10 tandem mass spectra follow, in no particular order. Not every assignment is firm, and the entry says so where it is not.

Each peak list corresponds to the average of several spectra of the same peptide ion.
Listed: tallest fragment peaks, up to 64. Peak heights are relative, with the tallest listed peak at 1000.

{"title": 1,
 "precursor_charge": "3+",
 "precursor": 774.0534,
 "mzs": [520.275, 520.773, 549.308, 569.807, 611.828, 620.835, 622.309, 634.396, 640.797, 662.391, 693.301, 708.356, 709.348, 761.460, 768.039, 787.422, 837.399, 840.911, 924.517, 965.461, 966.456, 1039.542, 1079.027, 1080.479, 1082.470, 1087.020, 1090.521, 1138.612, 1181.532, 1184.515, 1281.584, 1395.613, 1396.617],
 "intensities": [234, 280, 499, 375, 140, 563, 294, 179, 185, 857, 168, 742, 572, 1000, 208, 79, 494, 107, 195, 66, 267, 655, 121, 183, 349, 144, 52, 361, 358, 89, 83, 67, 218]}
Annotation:
y6 708.356
y7 837.399
y11 1281.584
y12 1396.617
b6 549.308
b7 662.391
b8 761.460
b9 924.517
b10 1039.542
b10 2+ 520.275
b11 1138.612
b11 2+ 569.807
a7 634.396
precursor-H2O 3+ 768.039
b10 2+ iso1 520.773
y6 iso1 709.348
Call: GAHGIIIVYDVTDQ[+0.9840]ESFNNVK (confidence 35%); or GAHGIIIVYDVTDQESFN[+0.9840]NVK (confidence 30%); or GAHGIIIVYDVTDQESFNN[+0.9840]VK (confidence 25%)
Localization is not certain.

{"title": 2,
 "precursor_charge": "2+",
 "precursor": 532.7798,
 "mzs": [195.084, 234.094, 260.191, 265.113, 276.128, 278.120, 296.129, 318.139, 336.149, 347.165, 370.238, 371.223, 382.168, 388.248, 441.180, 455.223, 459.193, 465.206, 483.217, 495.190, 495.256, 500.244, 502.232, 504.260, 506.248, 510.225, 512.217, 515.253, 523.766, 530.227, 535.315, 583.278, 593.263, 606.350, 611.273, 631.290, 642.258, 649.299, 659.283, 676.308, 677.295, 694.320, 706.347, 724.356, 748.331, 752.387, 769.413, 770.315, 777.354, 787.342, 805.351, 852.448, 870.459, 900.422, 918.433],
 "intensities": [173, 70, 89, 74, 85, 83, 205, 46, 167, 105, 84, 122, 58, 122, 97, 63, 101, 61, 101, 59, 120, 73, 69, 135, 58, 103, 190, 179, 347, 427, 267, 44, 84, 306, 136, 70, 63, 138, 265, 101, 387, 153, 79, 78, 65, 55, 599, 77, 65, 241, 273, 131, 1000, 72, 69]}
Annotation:
y2 260.191
y3 388.248
y4 535.315
y5 606.350
y6 769.413
y7 870.459
y8 2+ 504.260
b2 195.084
b3 296.129
b4 459.193
b5 530.227
b6 677.295
b7 805.351
b8 918.433
y3-H2O 370.238
y3-NH3 371.223
y6-NH3 752.387
y7-H2O 852.448
y8-H2O 2+ 495.256
b3-H2O 278.120
b4-H2O 441.180
b5-H2O 512.217
b6-H2O 659.283
b7-H2O 787.342
b8-H2O 900.422
a5 502.232
a6 649.299
a7 777.354
precursor-H2O 2+ 523.766
internal TY 265.113
internal FQ 276.128
internal TYA-H2O 318.139
internal TYA 336.149
internal AFQ 347.165
internal YAF 382.168
internal TYAF 483.217
internal YAFQ 510.225
Call: GHTYAFQLK (confidence 99%)

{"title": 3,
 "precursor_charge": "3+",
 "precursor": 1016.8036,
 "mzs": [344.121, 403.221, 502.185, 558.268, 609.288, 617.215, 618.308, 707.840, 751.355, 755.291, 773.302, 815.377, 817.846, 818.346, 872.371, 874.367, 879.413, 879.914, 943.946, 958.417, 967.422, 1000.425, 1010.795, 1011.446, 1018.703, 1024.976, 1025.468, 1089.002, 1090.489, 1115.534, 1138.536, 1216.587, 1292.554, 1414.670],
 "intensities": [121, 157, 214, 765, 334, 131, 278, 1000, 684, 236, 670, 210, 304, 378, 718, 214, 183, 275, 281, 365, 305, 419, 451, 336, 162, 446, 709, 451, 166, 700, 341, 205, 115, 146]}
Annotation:
y3 403.221
y5 618.308
y10 1115.534
y10 2+ 558.268
y11 1216.587
y13 1414.670
y13 2+ 707.840
y14 2+ 751.355
y15 2+ 815.377
y16 2+ 879.413
y18 2+ 1024.976
y19 2+ 1089.002
y20 2+ 1138.536
b5 502.185
b6 617.215
b8 773.302
b9 872.371
b10 1000.425
b8-H2O 755.291
precursor-H2O 3+ 1010.795
internal PMD 344.121
y16 2+ iso1 879.914
y18 2+ iso1 1025.468
Call: EGSPMDGVVQYQQQSPTTPSGQQSQQQK (confidence 90%)

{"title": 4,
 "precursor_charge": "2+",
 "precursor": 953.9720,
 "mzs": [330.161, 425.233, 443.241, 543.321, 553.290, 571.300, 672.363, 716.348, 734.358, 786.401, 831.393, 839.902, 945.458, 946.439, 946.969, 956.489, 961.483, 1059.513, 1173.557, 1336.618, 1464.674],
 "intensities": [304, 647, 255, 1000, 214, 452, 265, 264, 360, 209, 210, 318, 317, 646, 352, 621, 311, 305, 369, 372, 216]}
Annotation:
y4 543.321
y5 672.363
y6 786.401
y7 946.439
y8 1059.513
y9 1173.557
y10 1336.618
y11 1464.674
y13 2+ 839.902
b3 330.161
b4 443.241
b5 571.300
b6 734.358
b8 961.483
b4-H2O 425.233
b5-H2O 553.290
b6-H2O 716.348
Call: EVTIQYNLC[+57.0215]NEPWLK (confidence 99%)

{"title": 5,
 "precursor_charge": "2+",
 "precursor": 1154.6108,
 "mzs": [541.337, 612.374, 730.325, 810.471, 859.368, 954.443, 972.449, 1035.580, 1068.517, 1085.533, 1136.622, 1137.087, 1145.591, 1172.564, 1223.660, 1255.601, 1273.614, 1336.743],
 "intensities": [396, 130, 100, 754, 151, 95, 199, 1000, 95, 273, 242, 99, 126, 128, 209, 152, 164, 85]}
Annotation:
y5 541.337
y6 612.374
y8 810.471
y11 1035.580
y12 1136.622
y13 1223.660
y14 1336.743
b7 730.325
b8 859.368
b9 972.449
b10 1085.533
b11 1172.564
b12 1273.614
b9-H2O 954.443
b12-H2O 1255.601
precursor-H2O 2+ 1145.591
Call: GTLQSDQELLSTPGAPTAPIVGR (confidence 90%)

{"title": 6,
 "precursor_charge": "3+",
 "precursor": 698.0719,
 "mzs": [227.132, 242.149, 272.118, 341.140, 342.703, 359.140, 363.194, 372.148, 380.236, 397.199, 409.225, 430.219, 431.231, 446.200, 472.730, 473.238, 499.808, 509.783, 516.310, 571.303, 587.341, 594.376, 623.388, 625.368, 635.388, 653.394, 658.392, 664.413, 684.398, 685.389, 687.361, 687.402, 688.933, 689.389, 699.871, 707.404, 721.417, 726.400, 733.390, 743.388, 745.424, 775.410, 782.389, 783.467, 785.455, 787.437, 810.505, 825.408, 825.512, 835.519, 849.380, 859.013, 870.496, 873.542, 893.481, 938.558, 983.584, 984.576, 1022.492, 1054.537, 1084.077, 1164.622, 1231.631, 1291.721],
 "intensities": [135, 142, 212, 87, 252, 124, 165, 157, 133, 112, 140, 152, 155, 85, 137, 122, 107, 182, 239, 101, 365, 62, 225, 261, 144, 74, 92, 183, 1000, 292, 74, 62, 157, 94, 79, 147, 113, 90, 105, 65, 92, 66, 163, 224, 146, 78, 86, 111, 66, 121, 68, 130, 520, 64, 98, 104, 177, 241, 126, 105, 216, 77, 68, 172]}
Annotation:
y4 516.310
y5 587.341
y6 684.398
y6 2+ 342.703
y7 783.467
y8 870.496
y9 983.584
b3 272.118
b6 571.303
b8 782.389
y16-NH3 2+ 859.013
b4-H2O 341.140
b13-H2O 1291.721
y6 iso1 685.389
Call: GDVSVLNPTLIISVPAILDR (confidence 90%)

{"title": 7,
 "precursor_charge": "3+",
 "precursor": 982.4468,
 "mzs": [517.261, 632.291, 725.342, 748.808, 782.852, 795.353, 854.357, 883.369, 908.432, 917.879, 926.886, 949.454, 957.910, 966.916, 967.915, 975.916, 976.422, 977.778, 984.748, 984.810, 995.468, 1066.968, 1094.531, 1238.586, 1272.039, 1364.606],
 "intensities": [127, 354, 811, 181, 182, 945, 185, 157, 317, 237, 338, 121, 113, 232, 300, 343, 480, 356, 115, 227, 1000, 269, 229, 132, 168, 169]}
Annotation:
y4 517.261
y5 632.291
y6 795.353
y7 908.432
y8 995.468
y9 1094.531
y11 1238.586
y13 2+ 725.342
y14 2+ 782.852
b13 2+ 748.808
b15 2+ 854.357
b18 2+ 975.916
b17-NH3 2+ 917.879
b18-H2O 2+ 966.916
b20-H2O 2+ 1066.968
precursor-H2O 3+ 976.422
Call: FASVDMELHTSYDPNGSVSIYDVDQR (confidence 90%)

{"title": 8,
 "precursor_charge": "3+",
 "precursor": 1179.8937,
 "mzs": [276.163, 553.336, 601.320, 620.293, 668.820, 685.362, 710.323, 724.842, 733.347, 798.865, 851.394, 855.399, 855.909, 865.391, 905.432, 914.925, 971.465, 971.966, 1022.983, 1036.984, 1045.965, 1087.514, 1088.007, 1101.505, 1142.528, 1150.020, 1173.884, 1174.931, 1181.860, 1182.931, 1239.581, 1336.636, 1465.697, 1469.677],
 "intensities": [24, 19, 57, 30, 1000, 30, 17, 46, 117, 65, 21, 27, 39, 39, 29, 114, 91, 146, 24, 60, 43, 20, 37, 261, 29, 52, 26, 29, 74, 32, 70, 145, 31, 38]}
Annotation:
y2 276.163
y5 601.320
y11 1142.528
y12 1239.581
y12 2+ 620.293
y13 1336.636
y13 2+ 668.820
y14 1465.697
y14 2+ 733.347
y15 2+ 798.865
y16 2+ 855.399
b6 685.362
b14 2+ 865.391
b15 2+ 914.925
b16 2+ 971.465
b17 2+ 1036.984
b18 2+ 1101.505
b19 2+ 1150.020
y14-NH3 2+ 724.842
precursor-H2O 3+ 1173.884
y16 2+ iso1 855.909
b16 2+ iso1 971.966
Call: ETILLDGC[+57.0215]DFEHWLVIMEPPPGDASNPDITR (confidence 90%)

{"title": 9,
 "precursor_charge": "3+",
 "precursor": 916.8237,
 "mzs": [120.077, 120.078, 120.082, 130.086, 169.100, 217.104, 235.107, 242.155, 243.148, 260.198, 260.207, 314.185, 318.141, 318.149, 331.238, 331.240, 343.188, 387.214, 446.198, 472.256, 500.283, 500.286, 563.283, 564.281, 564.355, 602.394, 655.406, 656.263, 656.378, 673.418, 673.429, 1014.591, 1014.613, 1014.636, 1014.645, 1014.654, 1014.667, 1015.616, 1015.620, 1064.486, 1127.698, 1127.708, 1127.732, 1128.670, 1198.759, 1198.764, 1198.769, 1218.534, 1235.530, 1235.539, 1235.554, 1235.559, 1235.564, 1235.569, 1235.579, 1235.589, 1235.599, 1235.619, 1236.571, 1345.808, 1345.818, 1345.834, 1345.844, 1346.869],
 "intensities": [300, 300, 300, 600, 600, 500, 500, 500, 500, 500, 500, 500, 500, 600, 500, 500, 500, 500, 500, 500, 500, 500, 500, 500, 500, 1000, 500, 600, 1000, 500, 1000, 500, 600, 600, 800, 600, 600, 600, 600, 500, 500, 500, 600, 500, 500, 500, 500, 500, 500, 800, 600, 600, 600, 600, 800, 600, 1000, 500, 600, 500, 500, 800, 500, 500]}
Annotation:
y2 260.198
y3 331.238
y6 602.394
y7 673.429
y10 1014.636
y11 1127.708
y11 2+ 564.355
y12 1198.759
y13 1345.818
y13 2+ 673.418
b2 235.107
b5 563.283
b9 1064.486
b11 1235.554
y1-NH3 130.086
y7-H2O 655.406
b3-H2O 318.141
b4-H2O 446.198
b11-NH3 1218.534
internal GLA 242.155
internal NKA 314.185
internal PAFAL 500.286
imm(F) 120.082
Call: FSTQVKDEEGNPAFALVNKATGLAIK (confidence 90%)

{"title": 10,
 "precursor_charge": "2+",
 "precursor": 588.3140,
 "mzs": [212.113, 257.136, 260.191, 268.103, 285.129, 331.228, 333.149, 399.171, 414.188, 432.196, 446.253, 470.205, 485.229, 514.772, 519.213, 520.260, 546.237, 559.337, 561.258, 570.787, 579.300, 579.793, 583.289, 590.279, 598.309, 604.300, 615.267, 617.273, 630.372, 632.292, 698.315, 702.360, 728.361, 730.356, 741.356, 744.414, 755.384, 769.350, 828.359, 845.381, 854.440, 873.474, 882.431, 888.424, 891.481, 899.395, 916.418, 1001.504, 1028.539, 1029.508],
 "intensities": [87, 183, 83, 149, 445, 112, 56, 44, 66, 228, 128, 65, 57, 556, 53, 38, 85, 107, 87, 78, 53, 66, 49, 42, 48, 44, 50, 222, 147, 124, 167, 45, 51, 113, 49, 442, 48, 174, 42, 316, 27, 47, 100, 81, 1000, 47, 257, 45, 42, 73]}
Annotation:
y2 260.191
y3 331.228
y4 446.253
y5 559.337
y6 630.372
y7 744.414
y8 891.481
y9 1028.539
y9 2+ 514.772
b2 285.129
b3 432.196
b4 546.237
b5 617.273
b6 730.356
b7 845.381
b8 916.418
b9 1029.508
y8-H2O 873.474
b3-H2O 414.188
b7-NH3 828.359
b8-NH3 899.395
a2 257.136
a6 702.360
a8 888.424
a9 1001.504
precursor-H2O 2+ 579.300
precursor-NH3 2+ 579.793
internal FNA 333.149
internal HFN 399.171
internal HFNA 470.205
Call: FHFNALDALK (confidence 99%)

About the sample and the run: The sample was obtained from Zea mays. Peptide fragmentation: CID.